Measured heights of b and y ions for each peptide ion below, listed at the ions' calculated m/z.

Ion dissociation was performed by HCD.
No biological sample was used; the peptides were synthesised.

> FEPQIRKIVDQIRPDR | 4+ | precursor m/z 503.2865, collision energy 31
[
175.1190 <40> (y1)
277.1183 <62> (b2)
387.1987 <6> (y3)
392.7249 <50> (y6²⁺)
503.6389 <47> (y12³⁺)
546.3250 <23> (y13³⁺)
556.3146 <5> (y9²⁺)
574.3334 <3> (b14³⁺)
578.6760 <1000> (y14³⁺)
620.3621 <7> (y10²⁺)
621.6901 <56> (y15³⁺)
]

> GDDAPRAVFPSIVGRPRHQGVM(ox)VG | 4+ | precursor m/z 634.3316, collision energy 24
[
173.0557 <104> (b2)
175.1077 <211> (y2)
288.0826 <126> (b3)
322.1431 <30> (y3)
342.1590 <41> (b7²⁺)
359.1198 <66> (b4)
391.6932 <165> (b8²⁺)
465.2274 <243> (b9²⁺)
513.7538 <65> (b10²⁺)
535.9596 <885> (y15³⁺)
557.2698 <37> (b11²⁺)
584.9824 <172> (y16³⁺)
605.3171 <68> (y11²⁺)
654.8513 <169> (y12²⁺)
683.3107 <43> (b7)
705.3716 <21> (b20³⁺)
711.3934 <178> (y13²⁺)
726.0688 <258> (y20³⁺)
738.3944 <187> (b21³⁺)
749.7479 <97> (y21³⁺)
754.9094 <287> (y14²⁺)
782.3792 <446> (b8)
787.4062 <1000> (b22³⁺)
788.0902 <963> (y22³⁺)
803.4357 <945> (y15²⁺)
820.4290 <79> (b23³⁺)
876.9700 <96> (y16²⁺)
929.4476 <398> (b9)
1113.5323 <24> (b11)
]

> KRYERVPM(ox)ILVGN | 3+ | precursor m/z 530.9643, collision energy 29
[
133.0608 <407> (y1)
190.0822 <330> (y2)
289.1506 <57> (y3)
402.2347 <11> (y4)
416.7430 <6> (b6²⁺)
538.7871 <71> (b8²⁺)
595.3292 <280> (b9²⁺)
651.8712 <712> (b10²⁺)
701.4054 <1000> (b11²⁺)
729.9161 <766> (b12²⁺)
]

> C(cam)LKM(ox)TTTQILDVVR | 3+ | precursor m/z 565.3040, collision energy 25
[
175.1190 <49> (y1)
274.1220 <60> (b2)
274.1874 <47> (y2)
301.1870 <48> (y5²⁺)
357.7291 <24> (y6²⁺)
373.2558 <113> (y3)
376.1775 <84> (b6²⁺)
421.7584 <23> (y7²⁺)
426.7013 <25> (b7²⁺)
472.2822 <21> (y8²⁺)
488.2827 <515> (y4)
490.7306 <405> (b8²⁺)
547.2726 <235> (b9²⁺)
601.3668 <1000> (y5)
650.3000 <54> (b5)
661.3282 <51> (b11²⁺)
710.8951 <63> (y12²⁺)
714.4509 <635> (y6)
751.3477 <101> (b6)
842.5094 <252> (y7)
852.3954 <88> (b7)
943.5571 <134> (y8)
980.4540 <181> (b8)
1093.5381 <39> (b9)
]

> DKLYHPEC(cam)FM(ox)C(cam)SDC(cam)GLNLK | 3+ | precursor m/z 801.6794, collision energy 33
[
147.1128 <437> (y1)
244.1292 <215> (b2)
260.1969 <317> (y2)
357.2133 <410> (b3)
374.2398 <345> (y3)
487.3239 <103> (y4)
520.2766 <118> (b4)
544.3453 <387> (y5)
595.7686 <259> (b9²⁺)
657.3355 <1000> (b5)
669.2863 <105> (b10²⁺)
704.3760 <670> (y6)
819.4029 <555> (y7)
873.8513 <517> (y14²⁺)
883.4308 <93> (b7)
906.4349 <708> (y8)
1066.4656 <590> (y9)
1190.5299 <129> (b9)
1213.5010 <101> (y10)
]

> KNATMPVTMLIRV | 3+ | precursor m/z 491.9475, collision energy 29
[
118.0863 <190> (y1)
250.6814 <25> (y4²⁺)
274.1874 <32> (y2)
316.2016 <45> (y5²⁺)
322.1653 <138> (b6²⁺)
366.7255 <58> (y6²⁺)
387.2714 <321> (y3)
415.2299 <87> (b4)
422.2233 <119> (b8²⁺)
464.7860 <45> (y8²⁺)
500.3555 <566> (y4)
546.2704 <1000> (b5)
631.3960 <386> (y5)
732.4437 <858> (y6)
742.3916 <202> (b7)
831.5121 <71> (y7)
843.4393 <84> (b8)
974.4798 <56> (b9)
]

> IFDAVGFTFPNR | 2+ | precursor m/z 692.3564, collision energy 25
[
175.1190 <14> (y1)
261.1598 <160> (b2)
289.1619 <11> (y2)
376.1867 <258> (b3)
386.2146 <188> (y3)
391.2032 <2> (y6²⁺)
447.2238 <258> (b4)
469.2481 <6> (y8²⁺)
504.7667 <3> (y9²⁺)
533.2831 <141> (y4)
546.2922 <123> (b5)
562.2802 <4> (y10²⁺)
603.3137 <38> (b6)
634.3307 <218> (y5)
635.8144 <19> (y11²⁺)
750.3821 <26> (b7)
781.3992 <168> (y6)
838.4206 <1000> (y7)
851.4298 <15> (b8)
937.4890 <243> (y8)
998.4982 <8> (b9)
1008.5261 <98> (y9)
1123.5531 <280> (y10)
1270.6215 <34> (y11)
]

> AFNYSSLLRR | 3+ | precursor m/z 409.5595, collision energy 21
[
175.1190 <7> (y1)
219.1128 <81> (b2)
279.1977 <1> (y4²⁺)
322.7137 <6> (y5²⁺)
331.2201 <1> (y2)
333.1557 <11> (b3)
366.2298 <47> (y6²⁺)
444.3041 <1> (y3)
447.7614 <146> (y7²⁺)
504.7829 <1000> (y8²⁺)
557.3882 <1> (y4)
578.3171 <135> (y9²⁺)
644.4202 <1> (y5)
731.4523 <2> (y6)
]

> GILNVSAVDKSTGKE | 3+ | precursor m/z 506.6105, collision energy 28
[
148.0604 <151> (y1)
171.1128 <236> (b2)
276.1554 <39> (y2)
284.1969 <77> (b3)
333.1768 <31> (y3)
432.2271 <24> (y8²⁺)
434.2245 <22> (y4)
467.7456 <68> (y9²⁺)
511.2617 <322> (y10²⁺)
521.2566 <35> (y5)
560.7958 <335> (y11²⁺)
584.3402 <18> (b6)
617.8173 <496> (y12²⁺)
649.3515 <65> (y6)
674.3594 <1000> (y13²⁺)
764.3785 <68> (y7)
863.4469 <71> (y8)
934.4840 <61> (y9)
1021.5161 <171> (y10)
1120.5845 <26> (y11)
]

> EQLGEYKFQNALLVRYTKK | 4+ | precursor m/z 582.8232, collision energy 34
[
126.0900 <31> (y3³⁺)
147.1128 <1000> (y1)
258.1085 <273> (b2)
275.2078 <103> (y2)
371.1925 <99> (b3)
510.8318 <70> (y8²⁺)
536.9910 <102> (y13³⁺)
539.3188 <48> (y4)
546.3504 <43> (y9²⁺)
591.3455 <178> (y14³⁺)
603.3719 <124> (y10²⁺)
634.3596 <103> (y15³⁺)
653.3668 <463> (y16³⁺)
691.0615 <268> (y17³⁺)
740.9354 <432> (y12²⁺)
794.4883 <96> (y6)
804.9828 <115> (y13²⁺)
886.5145 <86> (y14²⁺)
907.5724 <178> (y7)
1020.6564 <56> (y8)
]